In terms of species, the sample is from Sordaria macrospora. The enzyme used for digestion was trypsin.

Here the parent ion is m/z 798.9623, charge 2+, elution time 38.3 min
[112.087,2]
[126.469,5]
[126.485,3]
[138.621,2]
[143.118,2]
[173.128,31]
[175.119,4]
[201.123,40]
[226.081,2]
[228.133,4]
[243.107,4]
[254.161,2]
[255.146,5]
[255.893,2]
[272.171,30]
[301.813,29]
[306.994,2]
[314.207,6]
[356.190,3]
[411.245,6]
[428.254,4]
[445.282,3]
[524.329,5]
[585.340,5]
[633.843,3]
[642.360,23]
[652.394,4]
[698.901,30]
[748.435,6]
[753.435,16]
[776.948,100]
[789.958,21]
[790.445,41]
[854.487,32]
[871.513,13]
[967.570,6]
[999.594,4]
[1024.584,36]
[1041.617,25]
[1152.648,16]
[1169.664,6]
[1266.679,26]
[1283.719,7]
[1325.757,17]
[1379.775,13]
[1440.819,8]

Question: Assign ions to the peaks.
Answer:
790.445: prec-17^2
201.123: b2
1024.584: y9-17
854.487: y7-17
173.128: a2
698.901: y12^2
272.171: y2
1266.679: y11-17
1041.617: y9
642.360: y11^2
789.958: prec-18^2
1325.757: b12
753.435: y6-17
1379.775: y12-17
871.513: y7
1283.719: y11
1169.664: b11
314.207: b3
967.570: y8-17
748.435: y13^2
411.245: y3-17
524.329: y4-17
255.146: y2-17
585.340: y10^2
175.119: y1
228.133: int. LN
652.394: y5-17
428.254: b4
243.107: int. NQ
633.843: y11-17^2
356.190: int. LNQ
254.161: y2-18
112.087: Imm-R-17

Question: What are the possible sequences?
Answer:
* TVLNQGLTTQLRPR (99%)

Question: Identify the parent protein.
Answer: Reticulon-like protein (SMACR_00989, A0A8S8ZN34), residues 147 to 160.

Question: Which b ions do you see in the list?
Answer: b2, b3, b4, b11 and b12.

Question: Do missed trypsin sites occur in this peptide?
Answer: None.

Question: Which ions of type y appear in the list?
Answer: y1, y2, y7, y9, y10, y11, y12 and y13.